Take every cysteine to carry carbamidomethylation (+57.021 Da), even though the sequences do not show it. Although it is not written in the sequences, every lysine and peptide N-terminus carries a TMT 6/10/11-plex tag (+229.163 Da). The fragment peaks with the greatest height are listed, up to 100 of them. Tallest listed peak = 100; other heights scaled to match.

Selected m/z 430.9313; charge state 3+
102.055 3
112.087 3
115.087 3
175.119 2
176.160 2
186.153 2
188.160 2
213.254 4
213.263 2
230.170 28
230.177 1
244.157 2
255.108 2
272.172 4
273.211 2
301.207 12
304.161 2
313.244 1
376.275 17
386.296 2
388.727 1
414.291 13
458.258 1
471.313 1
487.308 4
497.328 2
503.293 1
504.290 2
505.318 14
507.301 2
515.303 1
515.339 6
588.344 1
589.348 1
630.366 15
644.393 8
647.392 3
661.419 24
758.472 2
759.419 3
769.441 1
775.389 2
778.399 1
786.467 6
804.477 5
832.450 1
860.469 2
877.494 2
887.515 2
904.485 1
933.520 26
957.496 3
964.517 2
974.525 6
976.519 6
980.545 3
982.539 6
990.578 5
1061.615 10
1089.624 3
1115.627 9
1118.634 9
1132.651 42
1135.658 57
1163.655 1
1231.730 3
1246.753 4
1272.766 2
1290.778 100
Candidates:
* ALTDREK - medium, 75%
* AITDREK - very low, 20%
Leucine and isoleucine cannot be told apart here.
Neutral mass: 1289.772 Da
Annotated peaks for the first candidate: 376.275 y_1 +K | 505.318 y_2 +E | 661.419 y_3 +R | 388.727 y_4++ +D | 877.494 y_5 +T | 990.578 y_6 +L | 301.207 b_1 +A | 414.291 b_2 +L | 515.339 b_3 +T | 630.366 b_4 +D | 786.467 b_5 +R | 458.258 b_6++ +E | 487.308 y_2-H2O | 244.157 y_2-H2O++ | 644.393 y_3-NH3 | 759.419 y_4-NH3 | 860.469 y_5-NH3 | 497.328 b_3-H2O | 769.441 b_5-NH3 | 273.211 a_1 | 386.296 a_2 | 758.472 a_5 | 1290.778 precursor | 102.055 E immonium | 112.087 R-NH3 immonium | 230.170 intact tag

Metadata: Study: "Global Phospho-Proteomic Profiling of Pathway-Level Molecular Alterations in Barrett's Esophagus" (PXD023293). The sample was taken from Homo sapiens. Recorded for this sample: material: esophageal biopsy; multiplexed: Barrett's esophagus, paired adjacent normal and non-Barrett's control biopsies. Proteolysis: trypsin. Instrument for these spectra: Q Exactive HF-X. Processing: isotope clusters collapsed and converted to charge 1; other peaks left as measured.